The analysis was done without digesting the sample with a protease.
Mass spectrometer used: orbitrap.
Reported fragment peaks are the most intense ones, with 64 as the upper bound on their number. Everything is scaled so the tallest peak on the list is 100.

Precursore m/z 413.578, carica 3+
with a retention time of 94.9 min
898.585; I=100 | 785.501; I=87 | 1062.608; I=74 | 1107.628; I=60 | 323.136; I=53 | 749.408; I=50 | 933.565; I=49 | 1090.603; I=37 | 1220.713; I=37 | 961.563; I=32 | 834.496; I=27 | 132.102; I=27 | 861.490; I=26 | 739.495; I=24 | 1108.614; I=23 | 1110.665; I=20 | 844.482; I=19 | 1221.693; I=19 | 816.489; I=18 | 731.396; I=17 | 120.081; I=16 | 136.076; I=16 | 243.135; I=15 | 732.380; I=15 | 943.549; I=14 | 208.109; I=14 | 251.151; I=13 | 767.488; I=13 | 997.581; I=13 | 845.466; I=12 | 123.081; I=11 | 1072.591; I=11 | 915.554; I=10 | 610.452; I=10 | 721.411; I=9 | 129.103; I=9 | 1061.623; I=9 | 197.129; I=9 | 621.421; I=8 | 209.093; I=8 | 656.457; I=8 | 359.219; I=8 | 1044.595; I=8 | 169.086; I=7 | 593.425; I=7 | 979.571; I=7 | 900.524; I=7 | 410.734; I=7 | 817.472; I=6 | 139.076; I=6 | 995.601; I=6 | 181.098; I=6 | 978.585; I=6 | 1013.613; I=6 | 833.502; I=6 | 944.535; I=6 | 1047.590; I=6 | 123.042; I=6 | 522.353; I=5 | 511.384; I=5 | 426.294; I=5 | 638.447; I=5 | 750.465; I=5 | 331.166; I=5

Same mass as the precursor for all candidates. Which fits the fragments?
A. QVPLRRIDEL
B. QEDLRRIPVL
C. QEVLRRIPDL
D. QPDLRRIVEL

Option: D; peptide: QPDLRRIVEL. b and y ions matched: 5 for A, 3 for B, 3 for C and 7 for D.

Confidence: 99%
Peaks accounted for:
y(1)	132.102
y(6)	785.501
y(7)	898.585
y(8)	1013.613
y(9)	1110.665
b(8)	978.585
b(9)	1107.628
y(2)-H2O	243.135
y(6)-H2O	767.488
y(8)-H2O	995.601
b(2)-H2O	208.109
b(2)-NH3	209.093
b(3)-H2O	323.136
b(6)-NH3	749.408
b(8)-NH3	961.563
b(9)-NH3	1090.603
internal LRR	426.294